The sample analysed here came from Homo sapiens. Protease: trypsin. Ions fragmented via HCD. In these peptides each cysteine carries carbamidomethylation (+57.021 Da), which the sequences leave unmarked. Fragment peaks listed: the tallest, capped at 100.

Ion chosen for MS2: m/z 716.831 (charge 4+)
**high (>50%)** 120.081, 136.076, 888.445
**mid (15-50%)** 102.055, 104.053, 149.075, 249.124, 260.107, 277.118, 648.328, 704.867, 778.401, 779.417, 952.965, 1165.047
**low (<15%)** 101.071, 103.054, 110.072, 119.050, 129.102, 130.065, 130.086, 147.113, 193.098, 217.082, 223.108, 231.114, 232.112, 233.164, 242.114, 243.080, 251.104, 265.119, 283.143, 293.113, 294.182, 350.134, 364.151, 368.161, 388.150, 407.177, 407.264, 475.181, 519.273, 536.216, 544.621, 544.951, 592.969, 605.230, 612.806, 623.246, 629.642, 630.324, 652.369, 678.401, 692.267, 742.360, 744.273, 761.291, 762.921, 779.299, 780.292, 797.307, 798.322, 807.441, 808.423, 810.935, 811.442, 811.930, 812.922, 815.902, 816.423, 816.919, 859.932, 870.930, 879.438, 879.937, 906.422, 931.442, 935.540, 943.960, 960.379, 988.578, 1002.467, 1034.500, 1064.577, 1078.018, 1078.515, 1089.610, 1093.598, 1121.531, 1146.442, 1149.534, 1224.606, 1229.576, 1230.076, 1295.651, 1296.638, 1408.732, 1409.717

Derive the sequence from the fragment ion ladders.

The precursor, m/z 716.831 with charge state 4+, has neutral mass 2863.295 Da.

The y ions, taken from the C-terminus, build up from water plus a proton (19.018):
y1 147.113: +128.095 = K
y2 294.182: +147.069 = F
y3 407.264: +113.082 = L/I
y5 678.401: +271.137 = perhaps D + R (order unknown)
y6 807.441: +129.040 = E
y7 935.540: +128.099 = K
y8 1064.577: +129.037 = E
y9 1224.606: +160.029 = C(+57.02)
y10 1295.651: +71.045 = A
y11 1408.732: +113.081 = L/I
Going from the last y ion to the whole peptide (MH+): 1455.57 = an unread stretch

Reading from the N-terminal end, the b series starts at a proton (1.007):
b2 260.107: +259.100 = perhaps C(+57.02) + V, or M + Q (order unknown)
b3 407.177: +147.070 = F
b4 536.216: +129.039 = E
b5 623.246: +87.030 = S
b7 797.307: +174.061 = tentatively S + S
b8 960.379: +163.072 = Y
b(n) 1146.442: +186.063 = perhaps W, or A + D, or E + G (order unknown)

From b 1146.442, y 1408.732 and the neutral mass: 310.14 = perhaps F + Y (order unknown)

These steps get as far as [gap 259.100]FES[gap 174.061]Y[gap 186.063][gap 310.14]LACEKE[gap 271.137]LFK, leaving the gaps open. L = Leu or Ile.

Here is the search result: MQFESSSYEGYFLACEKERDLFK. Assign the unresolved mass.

- MQ: calculated 259.099, observed 259.100
- SS: calculated 174.064, observed 174.061
- EG: calculated 186.064, observed 186.063
- YF: calculated 310.132, observed 310.14
- RD: calculated 271.128, observed 271.137
The whole peptide comes to 2863.283 Da, against 2863.295 measured.

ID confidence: confident, 99%
Peak annotations: imm Q = 101.07; imm E = 102.06; imm M = 104.05; imm F = 120.08; y1-H2O+ = 129.10; y1-NH3+ = 130.09; imm Y = 136.08; y1+ = 147.11; int. ES = 217.08; int. SY-CO = 223.11; a2+ = 232.11; b2-NH3+ = 243.08; int. FE-CO = 249.12; int. SY = 251.10; b2+ = 260.11; int. YE-CO = 265.12; int. FE = 277.12; int. YE = 293.11; y2+ = 294.18; int. YEG = 350.13; int. FES = 364.15; int. GYF = 368.16; b3+ = 407.18; y3+ = 407.26; y12+++ = 519.27; b4+ = 536.22; y9++ = 612.81; b5+ = 623.25; y10++ = 648.33; y5+ = 678.40; b6-H2O+ = 692.27; y11++ = 704.87; y12++ = 778.40; b7-H2O+ = 779.30; b7-NH3+ = 780.29; b7+ = 797.31; y6+ = 807.44; y13++ = 859.93; y14-H2O++ = 879.44; y14-NH3++ = 879.94; y14++ = 888.45; y7+ = 935.54; y15-H2O++ = 943.96; y15++ = 952.97; b8+ = 960.38; y16++ = 1034.50; y8+ = 1064.58; y17++ = 1078.02; y17++ isotope = 1078.52; y18++ = 1121.53; b10+ = 1146.44; y19++ = 1165.05; y9+ = 1224.61; y20++ = 1229.58; y20++ isotope = 1230.08; y10+ = 1295.65; y11+ = 1408.73